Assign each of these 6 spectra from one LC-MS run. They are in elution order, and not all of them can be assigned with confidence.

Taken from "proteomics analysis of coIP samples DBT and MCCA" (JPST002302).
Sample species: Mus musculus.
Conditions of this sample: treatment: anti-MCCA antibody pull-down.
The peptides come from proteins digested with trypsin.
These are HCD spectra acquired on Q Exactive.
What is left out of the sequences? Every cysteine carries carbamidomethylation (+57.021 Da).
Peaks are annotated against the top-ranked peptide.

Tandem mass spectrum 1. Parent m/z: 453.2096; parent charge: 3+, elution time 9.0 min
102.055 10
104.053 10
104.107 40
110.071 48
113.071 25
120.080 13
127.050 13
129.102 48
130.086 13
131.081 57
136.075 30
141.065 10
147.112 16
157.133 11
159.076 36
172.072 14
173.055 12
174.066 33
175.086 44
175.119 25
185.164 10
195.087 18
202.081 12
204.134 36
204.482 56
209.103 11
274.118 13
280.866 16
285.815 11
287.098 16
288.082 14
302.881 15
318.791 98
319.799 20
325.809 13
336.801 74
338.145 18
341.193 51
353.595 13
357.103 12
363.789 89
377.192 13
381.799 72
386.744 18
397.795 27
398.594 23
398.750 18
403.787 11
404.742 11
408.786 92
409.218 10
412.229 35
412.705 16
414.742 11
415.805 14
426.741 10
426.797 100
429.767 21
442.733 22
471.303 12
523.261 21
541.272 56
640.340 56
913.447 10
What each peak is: 102.055 [imm. E], 110.071 [imm. H], 129.102 [y1-H2O+], 130.086 [y1-NH3+], 131.081 [a2+], 141.065 [b2-H2O+], 147.112 [y1+], 159.076 [b2+], 204.134 [y2+], 287.098 [internal NGD], 338.145 [internal EAH], 341.193 [y3+], 412.229 [y4+], 412.705 [y7-H2O++], 523.261 [y5-H2O+], 541.272 [y5+], 640.340 [y6+], 913.447 [y8+]
Hits:
1. ASNGDAW[Oxidation]VEAHGK (confidence 70%)

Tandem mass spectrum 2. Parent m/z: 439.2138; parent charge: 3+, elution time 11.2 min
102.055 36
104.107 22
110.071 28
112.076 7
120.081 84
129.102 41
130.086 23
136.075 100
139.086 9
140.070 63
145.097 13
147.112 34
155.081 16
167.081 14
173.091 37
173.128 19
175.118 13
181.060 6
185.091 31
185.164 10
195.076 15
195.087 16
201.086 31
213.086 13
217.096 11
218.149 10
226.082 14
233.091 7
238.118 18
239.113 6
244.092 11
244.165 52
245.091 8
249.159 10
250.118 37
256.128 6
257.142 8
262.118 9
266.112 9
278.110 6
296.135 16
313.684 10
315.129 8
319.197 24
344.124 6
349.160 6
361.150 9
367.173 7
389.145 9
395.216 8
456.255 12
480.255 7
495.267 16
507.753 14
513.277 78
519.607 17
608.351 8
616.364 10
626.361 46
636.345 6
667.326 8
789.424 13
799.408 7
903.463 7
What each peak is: 102.055 [imm. E], 110.071 [imm. H], 129.102 [y1-H2O+], 130.086 [y1-NH3+], 136.075 [imm. Y], 145.097 [internal TA-CO], 147.112 [y1+], 155.081 [internal TA-H2O], 173.091 [internal TA], 185.091 [a2+], 195.076 [b2-H2O+], 195.087 [internal GH], 201.086 [internal AE], 213.086 [b2+], 218.149 [y2+], 226.082 [internal EN-H2O], 239.113 [internal HT], 244.092 [internal EN], 256.128 [a3+], 257.142 [y5++], 266.112 [b3-H2O+], 296.135 [internal GHT], 313.684 [y6++], 315.129 [internal AEN], 319.197 [y3+], 367.173 [internal GHTA], 395.216 [y7++], 456.255 [y4+], 495.267 [y5-H2O+], 507.753 [y9-H2O++], 513.277 [y5+], 608.351 [y6-H2O+], 626.361 [y6+], 789.424 [y7+], 903.463 [y8+]
Hits:
1. E[Dehydrated]TAENYLGHTAK (confidence 55%)
2. ET[Dehydrated]AENYLGHTAK (confidence 30%)
3. ETAE[Dehydrated]NYLGHTAK (confidence 5%)
The fragments leave the site open.

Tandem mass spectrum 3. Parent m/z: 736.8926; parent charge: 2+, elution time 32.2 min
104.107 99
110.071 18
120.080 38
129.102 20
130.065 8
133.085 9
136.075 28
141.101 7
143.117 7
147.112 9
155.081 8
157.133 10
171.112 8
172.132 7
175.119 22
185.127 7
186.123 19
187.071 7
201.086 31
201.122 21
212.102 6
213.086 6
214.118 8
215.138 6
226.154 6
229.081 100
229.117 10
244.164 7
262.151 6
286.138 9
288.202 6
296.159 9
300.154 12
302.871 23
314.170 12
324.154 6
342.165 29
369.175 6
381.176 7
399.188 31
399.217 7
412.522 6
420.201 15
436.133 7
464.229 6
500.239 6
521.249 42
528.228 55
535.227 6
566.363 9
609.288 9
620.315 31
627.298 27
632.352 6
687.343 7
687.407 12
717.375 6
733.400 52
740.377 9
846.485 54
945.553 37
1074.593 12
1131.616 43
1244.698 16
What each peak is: 143.117 [internal IG-CO], 171.112 [internal IG], 175.119 [y1+], 187.071 [internal GE], 201.086 [a2+], 201.122 [internal DI-CO], 214.118 [internal VGG], 229.081 [b2+], 229.117 [internal DI], 286.138 [internal DIG], 300.154 [internal IGE], 314.170 [a3+], 324.154 [b3-H2O+], 342.165 [b3+], 381.176 [b4-H2O+], 399.188 [b4+], 464.229 [y4+], 521.249 [y5+], 528.228 [b5+], 609.288 [b6-H2O+], 620.315 [y6+], 627.298 [b6+], 733.400 [y7+], 740.377 [b7+], 846.485 [y8+], 945.553 [y9+], 1074.593 [y10+], 1131.616 [y11+], 1244.698 [y12+]
Hits:
1. [Delta:H(2)C(2)]-SDIGEVILVGGMTR (confidence 80%)

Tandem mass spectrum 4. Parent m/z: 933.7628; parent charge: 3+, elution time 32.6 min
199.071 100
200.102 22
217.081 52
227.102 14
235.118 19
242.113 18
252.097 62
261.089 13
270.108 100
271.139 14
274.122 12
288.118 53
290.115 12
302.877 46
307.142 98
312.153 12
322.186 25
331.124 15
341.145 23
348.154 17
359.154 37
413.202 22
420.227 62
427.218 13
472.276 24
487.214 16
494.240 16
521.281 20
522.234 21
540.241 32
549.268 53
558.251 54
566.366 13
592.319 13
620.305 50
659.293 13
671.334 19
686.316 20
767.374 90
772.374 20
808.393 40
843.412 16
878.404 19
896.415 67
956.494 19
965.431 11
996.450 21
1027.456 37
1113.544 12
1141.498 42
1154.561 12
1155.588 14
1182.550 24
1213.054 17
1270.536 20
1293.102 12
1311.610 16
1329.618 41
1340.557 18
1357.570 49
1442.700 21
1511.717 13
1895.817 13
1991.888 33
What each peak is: 199.071 [b2-H2O+], 200.102 [internal AQ], 217.081 [b2+], 235.118 [internal HP], 261.089 [internal ME], 270.108 [b3-H2O+], 271.139 [internal AAQ], 274.122 [internal LC], 288.118 [b3+], 290.115 [y2-NH3+], 307.142 [y2+], 322.186 [internal AIH], 331.124 [internal SEN], 341.145 [b4-H2O+], 348.154 [internal EFA], 359.154 [b4+], 420.227 [y3+], 487.214 [b5+], 522.234 [internal PGYGF], 540.241 [b6-H2O+], 549.268 [y4+], 558.251 [b6+], 620.305 [y5+], 671.334 [b7+], 767.374 [y6+], 808.393 [b8+], 878.404 [y7-H2O+], 896.415 [y7+], 996.450 [y17++], 1027.456 [y8+], 1141.498 [y9+], 1154.561 [a12+], 1182.550 [b12+], 1270.536 [y10+], 1311.610 [b13-H2O+], 1329.618 [b13+], 1340.557 [y11-NH3+], 1357.570 [y11+], 1442.700 [b14+], 1511.717 [b15-H2O+], 1991.888 [y17+]
Hits:
1. [Acetyl]-SSAAQAIHPGYGFLSENMEFAELCK (confidence 85%)

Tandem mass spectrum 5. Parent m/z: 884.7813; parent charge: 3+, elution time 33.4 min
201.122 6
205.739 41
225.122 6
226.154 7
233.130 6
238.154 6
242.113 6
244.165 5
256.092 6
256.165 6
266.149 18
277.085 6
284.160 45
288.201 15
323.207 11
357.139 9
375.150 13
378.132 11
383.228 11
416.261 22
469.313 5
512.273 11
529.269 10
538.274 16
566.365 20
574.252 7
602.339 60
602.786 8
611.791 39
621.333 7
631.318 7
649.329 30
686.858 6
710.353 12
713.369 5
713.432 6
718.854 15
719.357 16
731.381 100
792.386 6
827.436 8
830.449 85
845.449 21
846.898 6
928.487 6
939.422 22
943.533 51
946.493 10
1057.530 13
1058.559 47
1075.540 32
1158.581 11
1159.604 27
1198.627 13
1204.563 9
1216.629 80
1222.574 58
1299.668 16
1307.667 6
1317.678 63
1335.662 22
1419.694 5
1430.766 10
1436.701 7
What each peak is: 201.122 [internal VT], 256.165 [a2+], 266.149 [b2-H2O+], 277.085 [internal EM[Oxidation]], 284.160 [b2+], 288.201 [y2+], 375.150 [internal TGTD], 378.132 [internal TEM[Oxidation]], 383.228 [b3+], 416.261 [y3+], 512.273 [b4+], 529.269 [b9-H2O++], 538.274 [b9++], 574.252 [internal PVTEM[Oxidation]], 602.339 [y4+], 602.786 [b10-H2O++], 611.791 [b10++], 621.333 [a5+], 631.318 [b5-H2O+], 649.329 [b5+], 713.369 [y5-H2O+], 718.854 [b12++], 719.357 [b12++ iso1], 731.381 [y5+], 827.436 [b7-H2O+], 830.449 [y6+], 845.449 [b7+], 846.898 [b15-NH3++], 928.487 [b8-H2O+], 943.533 [y7+], 946.493 [b8+], 1057.530 [b9-H2O+], 1058.559 [y8+], 1075.540 [b9+], 1158.581 [b10-CH4SO+], 1159.604 [y9+], 1198.627 [y10-H2O+], 1204.563 [b10-H2O+], 1216.629 [y10+], 1222.574 [b10+], 1299.668 [y11-H2O+], 1307.667 [a11+], 1317.678 [y11+], 1335.662 [b11+], 1430.766 [y12+], 1436.701 [b12+]
Hits:
1. [Acetyl]-LQVEHPVTEM[Oxidation]ITGTDLVEWQLR (confidence 85%)

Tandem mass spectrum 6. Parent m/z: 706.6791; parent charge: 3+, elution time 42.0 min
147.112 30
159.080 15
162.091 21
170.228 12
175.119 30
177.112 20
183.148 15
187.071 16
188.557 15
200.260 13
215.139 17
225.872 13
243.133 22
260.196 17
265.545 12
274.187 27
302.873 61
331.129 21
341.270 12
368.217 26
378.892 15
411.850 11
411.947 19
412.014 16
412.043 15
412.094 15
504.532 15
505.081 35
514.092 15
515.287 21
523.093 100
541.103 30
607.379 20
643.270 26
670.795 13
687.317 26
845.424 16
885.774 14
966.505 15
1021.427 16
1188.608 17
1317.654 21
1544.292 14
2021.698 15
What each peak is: 147.112 [y1+], 187.071 [b2+], 260.196 [y2+], 607.379 [y5+], 845.424 [y14++], 1188.608 [y10+], 1317.654 [y11+]
Hits:
1. ADLEMQIESLTEELAYLK with a sodium ion in place of a proton (+21.982 Da); the site is not settled (confidence 40%)